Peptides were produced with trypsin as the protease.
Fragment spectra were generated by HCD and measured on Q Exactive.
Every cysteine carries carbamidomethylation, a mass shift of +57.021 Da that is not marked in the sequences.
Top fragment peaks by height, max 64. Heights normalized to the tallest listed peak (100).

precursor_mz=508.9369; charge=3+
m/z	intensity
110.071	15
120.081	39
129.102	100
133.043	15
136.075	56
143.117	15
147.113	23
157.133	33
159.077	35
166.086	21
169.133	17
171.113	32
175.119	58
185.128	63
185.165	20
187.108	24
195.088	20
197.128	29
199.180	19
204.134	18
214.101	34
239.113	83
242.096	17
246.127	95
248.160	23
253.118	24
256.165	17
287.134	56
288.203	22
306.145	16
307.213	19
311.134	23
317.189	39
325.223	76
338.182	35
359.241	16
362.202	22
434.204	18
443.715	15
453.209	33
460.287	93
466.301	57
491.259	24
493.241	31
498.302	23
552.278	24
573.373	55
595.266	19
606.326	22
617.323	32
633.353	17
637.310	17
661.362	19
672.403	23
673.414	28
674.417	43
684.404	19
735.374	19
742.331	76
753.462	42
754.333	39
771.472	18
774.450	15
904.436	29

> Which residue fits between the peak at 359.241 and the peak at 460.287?
gap=101.046; residue=threonine (T); residue mass=101.048

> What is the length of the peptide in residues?
It contains 14 residues.

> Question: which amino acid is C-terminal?
R, arginine.

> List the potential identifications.
THVDVSDPTLTALR (prob. 99%)

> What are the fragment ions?
175.119 y1
288.203 y2
359.241 y3
460.287 y4
573.373 y5
674.417 y6
771.472 y7
239.113 b2
338.182 b3
453.209 b4
552.278 b5
754.333 b7
753.462 y7-H2O
110.071 imm(H)

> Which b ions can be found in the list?
b2, b3, b4, b5 and b7.

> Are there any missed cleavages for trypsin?
Zero.